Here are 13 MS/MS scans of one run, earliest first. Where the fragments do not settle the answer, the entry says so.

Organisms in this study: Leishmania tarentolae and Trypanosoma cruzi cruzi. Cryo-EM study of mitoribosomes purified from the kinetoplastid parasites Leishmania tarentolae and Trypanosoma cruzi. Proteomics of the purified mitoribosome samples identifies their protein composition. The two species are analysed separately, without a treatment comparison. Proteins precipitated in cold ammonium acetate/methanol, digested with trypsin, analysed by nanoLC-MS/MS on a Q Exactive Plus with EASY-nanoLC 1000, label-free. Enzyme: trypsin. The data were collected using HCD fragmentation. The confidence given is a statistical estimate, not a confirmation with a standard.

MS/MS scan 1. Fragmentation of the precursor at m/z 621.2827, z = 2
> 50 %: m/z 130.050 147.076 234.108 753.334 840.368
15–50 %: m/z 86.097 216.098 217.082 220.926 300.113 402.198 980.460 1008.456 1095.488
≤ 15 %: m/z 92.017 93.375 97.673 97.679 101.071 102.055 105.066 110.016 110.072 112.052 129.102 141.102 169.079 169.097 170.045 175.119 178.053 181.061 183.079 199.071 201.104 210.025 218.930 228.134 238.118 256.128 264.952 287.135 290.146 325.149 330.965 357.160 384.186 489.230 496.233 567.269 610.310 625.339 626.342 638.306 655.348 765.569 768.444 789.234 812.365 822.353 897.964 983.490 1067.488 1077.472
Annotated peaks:
y1 +Q	147.076
y2 +S	234.108
y4 +PA	402.198
y5 +S	489.230
b2 +C[Pyro-carbamidomethyl]R	300.113
b4 +PV	496.233
b5 +A	567.269
b6 +A	638.306
b7 +D	753.334
b8 +S	840.368
b10 +PA	1008.456
b11 +S	1095.488
y1-NH3	130.050
y2-H2O	216.098
y2-NH3	217.082
y3-H2O	287.135
y4-H2O	384.186
b8-H2O	822.353
b11-H2O	1077.472
a6	610.310
a10	980.460
a11	1067.488
int(PA-CO)	141.102
int(PA)	169.097
int(SPA-H2O)	238.118
int(SPA)	256.128
immonium Q	101.071
Peptide: C[Pyro-carbamidomethyl]RPVAADSPASQ (prob. 75%)

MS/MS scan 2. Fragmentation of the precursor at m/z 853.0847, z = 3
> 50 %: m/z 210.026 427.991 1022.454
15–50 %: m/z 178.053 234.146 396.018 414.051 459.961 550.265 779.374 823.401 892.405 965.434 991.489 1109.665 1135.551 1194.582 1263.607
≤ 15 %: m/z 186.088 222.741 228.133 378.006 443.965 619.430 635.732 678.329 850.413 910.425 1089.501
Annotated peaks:
y2 +SK	234.146
y5 +GC[Carbamidomethyl]V	550.265
y6 +Q	678.329
y7 +T	779.374
y8 +A	850.413
y9 +D	965.434
y10 +G	1022.454
y11 +L	1135.551
y13 +GA	1263.607
b8	823.401
b9 +S	910.425
b12 +VGQ	1194.582
b10-H2O	991.489
int(GQ)	186.088
int(QV)	228.133
Peptide: LAAEHTAESVGQVGALGDATQGC[Carbamidomethyl]VSK with an M+1 precursor (prob. 90%)
PTMs: carbamidomethylation on C23
Chemical formula: C105H174N32O40S
Theoretical neutral mass: 2555.2286 Da
Bonds covered: 12 of 25
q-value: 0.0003
Protein match: Uncharacterized protein (LtaPh_1601400, A0A640KCE2)
Protein's organism: Leishmania tarentolae

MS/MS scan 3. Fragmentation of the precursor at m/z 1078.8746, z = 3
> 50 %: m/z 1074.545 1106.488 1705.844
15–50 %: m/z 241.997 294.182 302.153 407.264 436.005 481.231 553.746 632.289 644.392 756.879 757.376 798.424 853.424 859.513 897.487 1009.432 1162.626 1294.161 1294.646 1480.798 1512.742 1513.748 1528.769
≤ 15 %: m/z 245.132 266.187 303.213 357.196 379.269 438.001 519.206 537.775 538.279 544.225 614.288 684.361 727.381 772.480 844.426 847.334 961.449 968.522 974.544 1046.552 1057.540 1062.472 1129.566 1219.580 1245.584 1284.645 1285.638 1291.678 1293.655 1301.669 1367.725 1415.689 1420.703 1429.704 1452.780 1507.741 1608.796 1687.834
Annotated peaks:
y2 +KR	303.213
y5 +PLM	644.392
y6 +K	772.480
y7 +S	859.513
y8 +D	974.544
y10 +ST	1162.626
y11 +E	1291.678
y12 +E	1420.703
y13 +S	1507.741
y14 +T	1608.796
y15 +P	1705.844
y15²⁺	853.424
y23²⁺	1301.669
b2 +IM	245.132
b3 +G	302.153
b6 +MQA	632.289
b11	1245.584
b13 +IA	1429.704
b14 +V	1528.769
y15-H2O	1687.834
y15-H2O²⁺	844.426
b5-NH3	544.225
int(PMK)	357.196
int(PMKEQI)	727.381
Peptide: IMGMQAPMKEQIAVPTSEESTDSKPLMKR with an M+1 precursor (prob. 99%)
PTMs: none
Chemical formula: C136H233N37O45S4
Theoretical neutral mass: 3232.5964 Da
Bonds covered: 16 of 28
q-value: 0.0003
Protein match: Uncharacterized protein (LtaPh_3637500, A0A640KV49)
Protein's organism: Leishmania tarentolae

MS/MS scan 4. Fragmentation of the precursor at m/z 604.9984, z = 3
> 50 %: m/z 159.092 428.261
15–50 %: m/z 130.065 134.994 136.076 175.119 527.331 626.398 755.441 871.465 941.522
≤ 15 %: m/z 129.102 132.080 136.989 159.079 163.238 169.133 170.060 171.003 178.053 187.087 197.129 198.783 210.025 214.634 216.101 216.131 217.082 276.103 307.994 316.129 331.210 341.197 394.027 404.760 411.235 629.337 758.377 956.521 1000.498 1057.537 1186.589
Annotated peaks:
y1 +R	175.119
y3 +VG	331.210
y4 +P	428.261
y4²⁺	214.634
y5 +V	527.331
y6 +V	626.398
y7 +E	755.441
y8 +W	941.522
b5	629.337
b6 +E	758.377
b7 +L	871.465
b8 +W	1057.537
b9 +E	1186.589
y4-NH3	411.235
int(VP-CO)	169.133
int(VP)	197.129
int(TD)	217.082
int(WE)	316.129
immonium W	159.092
Peptide: RKQTDELWEVVPVGR with an M+1 precursor (prob. 99%)
PTMs: none
Chemical formula: C80H130N24O24
Theoretical neutral mass: 1810.9690 Da
Bonds covered: 9 of 14
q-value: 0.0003
Protein match: Uncharacterized protein (LtaPh_3021500, A0A640KTF1)
Protein's organism: Leishmania tarentolae

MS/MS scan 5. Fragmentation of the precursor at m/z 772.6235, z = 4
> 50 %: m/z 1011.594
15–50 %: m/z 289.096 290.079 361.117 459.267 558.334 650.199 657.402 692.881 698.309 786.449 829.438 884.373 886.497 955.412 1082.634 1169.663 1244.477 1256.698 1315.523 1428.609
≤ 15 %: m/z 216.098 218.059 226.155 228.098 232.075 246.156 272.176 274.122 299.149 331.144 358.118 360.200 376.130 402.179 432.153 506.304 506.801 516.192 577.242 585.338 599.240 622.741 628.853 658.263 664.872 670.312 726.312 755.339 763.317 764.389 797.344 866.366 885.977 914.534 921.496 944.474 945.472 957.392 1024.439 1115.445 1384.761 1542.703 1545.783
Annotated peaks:
y2 +AR	246.156
y3 +N	360.200
y4 +V	459.267
y5 +V	558.334
y6 +V	657.402
y7 +E	786.449
y8 +K	914.534
y9 +P	1011.594
y9²⁺	506.304
y10 +A	1082.634
y11 +S	1169.663
y11²⁺	585.338
y12 +S	1256.698
y12²⁺	628.853
y14 +GA	1384.761
y14²⁺	692.881
y16²⁺ +LC[Carbamidomethyl]	829.438
y17²⁺ +L	885.977
y18²⁺ +A	921.496
b6	599.240
b7 +V	698.309
b8 +G	755.339
b9 +E	884.373
b10 +A	955.412
b11 +C[Carbamidomethyl]	1115.445
b12 +E	1244.477
b12²⁺	622.741
b13 +A	1315.523
b13²⁺	658.263
b14 +L	1428.609
y15-NH3²⁺	764.389
b3-H2O	228.098
b9-H2O	866.366
a7	670.312
int(GAS)	216.098
int(C[Carbamidomethyl]G)	218.059
int(PK)	226.155
int(AC[Carbamidomethyl])	232.075
int(LC[Carbamidomethyl])	274.122
int(C[Carbamidomethyl]GA)	289.096
int(C[Carbamidomethyl]E)	290.079
int(LC[Carbamidomethyl]G)	331.144
int(EAC[Carbamidomethyl])	361.117
int(C[Carbamidomethyl]GAS)	376.130
int(LC[Carbamidomethyl]GA)	402.179
int(AC[Carbamidomethyl]EA)	432.153
y9²⁺ M+1	506.801
Peptide: ASSSEHVGEAC[Carbamidomethyl]EALLC[Carbamidomethyl]GASSAPKEVVVNAR with an M+2 precursor (prob. 99%)
PTMs: carbamidomethylation on C11 and carbamidomethylation on C16
Chemical formula: C126H209N39O47S2
Theoretical neutral mass: 3084.4604 Da
Bonds covered: 21 of 29
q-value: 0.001
Protein match: Uncharacterized protein (LtaPh_1912651, A0A640KEC3)
Protein's organism: Leishmania tarentolae

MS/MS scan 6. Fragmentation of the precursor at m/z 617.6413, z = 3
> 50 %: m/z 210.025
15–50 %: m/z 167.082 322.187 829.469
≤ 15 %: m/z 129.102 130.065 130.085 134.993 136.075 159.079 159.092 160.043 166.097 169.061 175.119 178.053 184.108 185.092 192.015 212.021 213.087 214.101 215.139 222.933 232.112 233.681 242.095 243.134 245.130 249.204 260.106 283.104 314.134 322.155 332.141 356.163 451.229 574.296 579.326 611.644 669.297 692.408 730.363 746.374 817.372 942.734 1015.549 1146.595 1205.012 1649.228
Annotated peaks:
y1 +R	175.119
y2 +F	322.187
y3 +E	451.229
y4 +K	579.326
y5 +L	692.408
y6 +H	829.469
y7 +W	1015.549
y8 +M	1146.595
b2 +QM	260.106
y11-H2O²⁺	730.363
b2-H2O	242.095
b3-NH3	356.163
b7-H2O	817.372
a2	232.112
immonium W	159.092
Peptide: QMLETTMWHLKEFR with an M+1 precursor (prob. 99%)
PTMs: none
Chemical formula: C83H128N22O22S2
Theoretical neutral mass: 1848.9015 Da
Bonds covered: 9 of 13
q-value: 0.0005
Protein match: DUF4460 domain-containing protein (LtaPh_2619800, A0A640KJ79)
Protein's organism: Leishmania tarentolae

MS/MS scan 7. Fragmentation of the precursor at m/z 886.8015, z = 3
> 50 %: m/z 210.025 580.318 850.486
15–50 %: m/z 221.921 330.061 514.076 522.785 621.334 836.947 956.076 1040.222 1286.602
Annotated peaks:
y5	580.318
y10	1286.602
b8	850.486
b10²⁺ +HG	522.785
b15²⁺	836.947
b12-NH3²⁺	621.334
Peptide: ERLSPAPVHGLTLWDIEYPAQHK with an M+1 precursor (prob. 60%)

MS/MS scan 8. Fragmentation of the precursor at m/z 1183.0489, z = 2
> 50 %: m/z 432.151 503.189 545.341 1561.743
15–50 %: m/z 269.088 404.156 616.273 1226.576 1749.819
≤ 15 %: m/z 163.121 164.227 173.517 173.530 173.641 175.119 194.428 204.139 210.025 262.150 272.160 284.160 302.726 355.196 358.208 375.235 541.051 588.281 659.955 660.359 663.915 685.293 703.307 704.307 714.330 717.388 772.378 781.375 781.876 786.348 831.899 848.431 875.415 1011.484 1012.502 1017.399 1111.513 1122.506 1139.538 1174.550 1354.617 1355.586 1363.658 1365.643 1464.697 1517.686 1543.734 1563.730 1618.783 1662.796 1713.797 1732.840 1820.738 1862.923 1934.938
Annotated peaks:
y1 +R	175.119
y2 +S	262.150
y3 +L	375.235
y5 +GI	545.341
y6 +D	660.359
y7 +G	717.388
y8 +M	848.431
y9 +Y	1011.484
y10 +Q	1139.538
y11 +S	1226.576
y12 +H	1363.658
y13 +T	1464.697
y14 +P	1561.743
y14²⁺	781.375
y15 +T	1662.796
y15²⁺	831.899
y16 +S	1749.819
y16²⁺	875.415
y17 +I	1862.923
b3 +N[Ammonia-loss]NG	269.088
b4 +Y	432.151
b5 +A	503.189
b6 +I	616.273
b7 +S	703.307
b13	1354.617
b17	1820.738
y3-NH3	358.208
y14-H2O	1543.734
y14-H2O²⁺	772.378
b7-H2O	685.293
b8-H2O	786.348
a4	404.156
a6	588.281
int(AIS)	272.160
y14²⁺ M+1	781.876
Peptide: N[Ammonia-loss]NGYAISTPTHSQYMGDGILSR (prob. 35%) / NN[Ammonia-loss]GYAISTPTHSQYMGDGILSR (prob. 35%)
The site of the modification is ambiguous.

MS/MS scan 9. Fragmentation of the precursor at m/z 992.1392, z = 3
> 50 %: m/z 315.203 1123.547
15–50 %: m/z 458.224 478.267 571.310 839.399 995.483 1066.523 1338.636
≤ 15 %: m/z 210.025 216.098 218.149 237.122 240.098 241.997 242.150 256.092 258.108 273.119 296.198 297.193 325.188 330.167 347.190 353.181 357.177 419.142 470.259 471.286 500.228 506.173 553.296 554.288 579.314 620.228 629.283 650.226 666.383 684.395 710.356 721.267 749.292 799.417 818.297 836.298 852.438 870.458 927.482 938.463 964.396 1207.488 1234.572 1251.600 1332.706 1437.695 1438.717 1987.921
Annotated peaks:
y2 +AK	218.149
y3 +P	315.203
y4 +Y	478.267
y5 +T	579.314
b3 +TVE	330.167
b4 +Q	458.224
b5 +L	571.310
b6 +L	684.395
b7 +D	799.417
b8 +A	870.458
b9 +G	927.482
y3-H2O	297.193
b5-H2O	553.296
b5-NH3	554.288
b6-H2O	666.383
b8-H2O	852.438
int(SQ)	216.098
int(EQ-H2O)	240.098
int(QL)	242.150
int(EQ)	258.108
int(SQG)	273.119
int(VEQ)	357.177
int(SDTD)	419.142
int(VEQL)	470.259
Peptide: TVEQLLDAGSSSDTDVSQGAGVEM[Oxidation]TYPAK with an M+2 precursor (prob. 90%)
PTMs: oxidation on M24
Chemical formula: C123H198N32O51S
Theoretical neutral mass: 2971.3604 Da
Bonds covered: 11 of 28
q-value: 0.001
Protein match: Uncharacterized protein (LtaPh_3120300, A0A640KQ07)
Protein's organism: Leishmania tarentolae

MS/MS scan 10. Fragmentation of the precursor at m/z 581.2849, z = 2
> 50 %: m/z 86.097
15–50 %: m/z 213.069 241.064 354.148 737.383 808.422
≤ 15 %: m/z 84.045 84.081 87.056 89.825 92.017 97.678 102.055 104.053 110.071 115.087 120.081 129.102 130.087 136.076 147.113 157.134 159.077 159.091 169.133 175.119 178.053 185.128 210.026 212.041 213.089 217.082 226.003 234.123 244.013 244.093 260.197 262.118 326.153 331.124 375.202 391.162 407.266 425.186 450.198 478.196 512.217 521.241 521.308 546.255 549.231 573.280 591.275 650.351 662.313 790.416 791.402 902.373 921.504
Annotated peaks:
y1 +K	147.113
y2 +L	260.197
y3 +F	407.266
y4 +N	521.308
y5 +E	650.351
y6 +S	737.383
y7 +A	808.422
y8 +I	921.504
b2 +C[Pyro-carbamidomethyl]P	241.064
b3 +I	354.148
b4 +A	425.186
b5 +S	512.217
b8 +ENF	902.373
y1-H2O	129.102
y1-NH3	130.087
y7-H2O	790.416
a2	213.069
a3	326.153
int(IA-CO)	157.134
int(AS)	159.077
int(IA)	185.128
int(SE)	217.082
int(NF-CO)	234.123
int(EN)	244.093
int(NF)	262.118
int(SEN)	331.124
int(NFL)	375.202
int(ENF)	391.162
int(SENF)	478.196
immonium E-H2O	84.045
immonium K-NH3	84.081
immonium L/I	86.097
immonium N	87.056
immonium E	102.055
immonium F	120.081
Peptide: C[Pyro-carbamidomethyl]PIASENFLK (prob. 75%)

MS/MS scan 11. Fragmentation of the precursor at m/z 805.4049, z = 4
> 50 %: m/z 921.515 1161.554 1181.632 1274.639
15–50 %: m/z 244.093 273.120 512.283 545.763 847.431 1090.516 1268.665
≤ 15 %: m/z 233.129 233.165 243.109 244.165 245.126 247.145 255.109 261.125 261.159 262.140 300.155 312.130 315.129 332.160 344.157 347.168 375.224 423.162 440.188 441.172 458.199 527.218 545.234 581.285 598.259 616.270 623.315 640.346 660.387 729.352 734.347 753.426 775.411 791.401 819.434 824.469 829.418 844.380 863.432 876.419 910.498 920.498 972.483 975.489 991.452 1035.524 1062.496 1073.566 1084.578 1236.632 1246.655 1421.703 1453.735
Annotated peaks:
y2 +DK	262.140
y3 +I	375.224
y4 +H	512.283
y5 +Q	640.346
y6 +L	753.426
y7 +A	824.469
y8 +P	921.515
y9 +Y	1084.578
y10 +P	1181.632
y11 +S	1268.665
y13 +GQ	1453.735
y15²⁺ +GA	791.401
y17²⁺ +SG	863.432
y19²⁺ +FA	972.483
b2 +VF	247.145
b6	734.347
b7 +I	847.431
b8 +Q	975.489
b9 +D	1090.516
b9²⁺	545.763
b10 +A	1161.554
b10²⁺	581.285
b11 +L	1274.639
b12 +F	1421.703
y5-NH3	623.315
b3-H2O	344.157
b7-H2O	829.418
a7	819.434
int(PY-CO)	233.129
int(LF-CO)	233.165
int(GGAG)	243.109
int(QD)	244.093
int(GQS-H2O)	255.109
int(PY)	261.125
int(LF)	261.159
int(GQS)	273.120
int(DAL)	300.155
int(QDA)	315.129
int(YPA)	332.160
int(PALQHI)	660.387
Peptide: VFDRESIQDALFASGGAGQSPYPALQHIDK with an M+1 precursor (prob. 99%)
PTMs: none
Chemical formula: C143H217N39O46
Theoretical neutral mass: 3216.5840 Da
Bonds covered: 21 of 29
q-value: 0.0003
Protein match: Uncharacterized protein (LtaPh_1015100, A0A640KAA9)
Protein's organism: Leishmania tarentolae

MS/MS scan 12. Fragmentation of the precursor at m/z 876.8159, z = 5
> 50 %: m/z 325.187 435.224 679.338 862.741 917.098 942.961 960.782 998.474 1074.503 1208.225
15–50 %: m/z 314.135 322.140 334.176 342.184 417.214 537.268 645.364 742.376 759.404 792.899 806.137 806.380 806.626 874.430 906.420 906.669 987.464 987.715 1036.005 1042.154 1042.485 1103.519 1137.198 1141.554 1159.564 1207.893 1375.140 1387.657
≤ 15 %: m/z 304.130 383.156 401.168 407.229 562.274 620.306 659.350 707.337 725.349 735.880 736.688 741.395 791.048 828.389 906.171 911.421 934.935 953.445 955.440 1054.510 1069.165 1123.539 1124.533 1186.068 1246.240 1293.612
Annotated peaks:
y6	659.350
y12²⁺	679.338
y13²⁺ +L	735.880
y14²⁺ +N	792.899
y15²⁺ +Y	874.430
y16²⁺ +H	942.961
y17²⁺ +W	1036.005
y18³⁺ +H	736.688
y19²⁺ +Y	1186.068
y19³⁺	791.048
y21²⁺ +SQ	1293.612
y21³⁺	862.741
y22²⁺ +Y	1375.140
y22³⁺	917.098
y23³⁺ +M	960.782
y24³⁺ +L	998.474
y25³⁺ +M	1042.154
y26³⁺ +P	1074.503
y27³⁺ +S	1103.519
y28³⁺ +T	1137.198
y30³⁺ +PD	1207.893
b3 +LGY	334.176
b4 +T	435.224
b6 +PI	645.364
b7 +N	759.404
b11	1159.564
b13 +PM	1387.657
b4-H2O	417.214
b7-H2O	741.395
b7-NH3	742.376
b10-H2O	1054.510
b11-H2O	1141.554
a4	407.229
int(GYT-H2O)	304.130
int(PDT)	314.135
int(GYT)	322.140
int(PIN)	325.187
int(PML)	342.184
int(PDTS)	401.168
int(PINPD)	537.268
y25³⁺ M+1	1042.485
y30³⁺ M+1	1208.225
Peptide: LGYTPINPDTSPMLMYSQYHWHYNLPQGMERPSSVNR (prob. 99%)
PTMs: none
Chemical formula: C195H287N53O57S3
Theoretical neutral mass: 4379.0351 Da
Precursor mass error: +1.8 ppm
Bonds covered: 21 of 36
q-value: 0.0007
Protein match: Uncharacterized protein (LtaPh_3007200, A0A640KLP6)
Protein's organism: Leishmania tarentolae

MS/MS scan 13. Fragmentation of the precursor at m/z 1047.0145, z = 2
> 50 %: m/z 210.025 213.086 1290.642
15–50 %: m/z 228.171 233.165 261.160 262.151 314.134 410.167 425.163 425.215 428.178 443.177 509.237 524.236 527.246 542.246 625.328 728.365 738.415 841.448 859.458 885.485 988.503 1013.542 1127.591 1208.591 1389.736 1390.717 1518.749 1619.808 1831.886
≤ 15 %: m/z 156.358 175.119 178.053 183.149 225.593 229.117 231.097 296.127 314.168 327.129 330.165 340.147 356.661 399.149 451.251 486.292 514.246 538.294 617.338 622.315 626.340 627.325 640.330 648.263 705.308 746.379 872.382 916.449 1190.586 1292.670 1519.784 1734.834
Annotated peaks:
y1 +R	175.119
y2 +S	262.151
y3 +Y	425.215
y4 +L	538.294
y5 +S	625.328
y6 +L	738.415
y7 +F	885.485
y8 +Q	1013.542
y9 +N	1127.591
y10 +Y	1290.642
y12 +EV	1518.749
y13 +T	1619.808
y14 +D	1734.834
y15 +P	1831.886
y15²⁺	916.449
b2 +LF	261.160
a2	233.165
int(PD)	213.086
int(EV)	229.117
int(TE)	231.097
int(PDT)	314.134
int(TEV)	330.165
int(PDTE)	443.177
int(PDTEV)	542.246
int(PDTEVY)	705.308
Peptide: LFPDTEVYNQFLSLYSR with an M+1 precursor (prob. 90%)
PTMs: none
Chemical formula: C98H142N22O29
Theoretical neutral mass: 2091.0313 Da
Bonds covered: 14 of 16
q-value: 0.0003
Protein match: Kinetoplast polyadenylation/uridylation factor 1 (LtaPh_1800100, A0A640KEI5)
Protein's organism: Leishmania tarentolae